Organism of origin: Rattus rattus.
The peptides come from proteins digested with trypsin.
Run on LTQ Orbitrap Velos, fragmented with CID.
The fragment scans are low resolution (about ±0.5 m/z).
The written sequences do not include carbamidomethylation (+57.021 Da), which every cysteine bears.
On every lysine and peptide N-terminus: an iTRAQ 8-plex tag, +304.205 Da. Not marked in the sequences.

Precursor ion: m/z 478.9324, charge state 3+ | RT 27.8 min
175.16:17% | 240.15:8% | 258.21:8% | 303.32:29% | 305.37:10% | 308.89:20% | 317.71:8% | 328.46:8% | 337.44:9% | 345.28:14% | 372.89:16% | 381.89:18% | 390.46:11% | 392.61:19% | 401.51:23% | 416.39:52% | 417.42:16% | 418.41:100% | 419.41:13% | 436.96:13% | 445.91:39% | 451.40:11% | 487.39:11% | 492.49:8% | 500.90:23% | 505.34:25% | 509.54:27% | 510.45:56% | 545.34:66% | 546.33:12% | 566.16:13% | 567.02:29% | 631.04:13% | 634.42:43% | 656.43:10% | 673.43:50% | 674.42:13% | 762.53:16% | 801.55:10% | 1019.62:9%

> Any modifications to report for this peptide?
Negative.

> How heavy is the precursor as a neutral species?
Evaluating 3 × (m/z − 1.00728) gives 1433.775 Da.

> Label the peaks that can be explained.
175.16 (y1), 303.32 (y2), 317.71 (b3^2), 328.46 (y5-18^2), 337.44 (y5^2), 372.89 (b4-18^2), 381.89 (b4^2), 390.46 (a1), 401.51 (y6^2), 416.39 (y3), 417.42 (y3 M+1), 418.41 (b1), 419.41 (b1 M+1), 436.96 (b5-18^2), 445.91 (b5^2), 487.39 (b2-18), 505.34 (b2), 509.54 (y8^2), 510.45 (b6^2), 545.34 (y4), 546.33 (y4 M+1), 567.02 (b7^2), 631.04 (b8^2), 634.42 (b3), 656.43 (y5-17), 673.43 (y5), 674.42 (y5 M+1), 762.53 (b4), 801.55 (y6), 1019.62 (b6)

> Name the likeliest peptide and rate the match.
LSEQQELQR
How sure: 99%

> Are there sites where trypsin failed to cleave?
No missed sites.

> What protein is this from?
Spectrin repeat containing nuclear envelope protein 1 (Syne1, A0ABK0LEP2, Rattus norvegicus), residues 7929 to 7937 (shared; other genes: 1).

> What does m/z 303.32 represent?
The peak at m/z 303.32 is assigned to y2, which represents the last 2 residues (QR), charge 1+.

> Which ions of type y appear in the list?
y1, y2, y3, y4, y5, y6 and y8.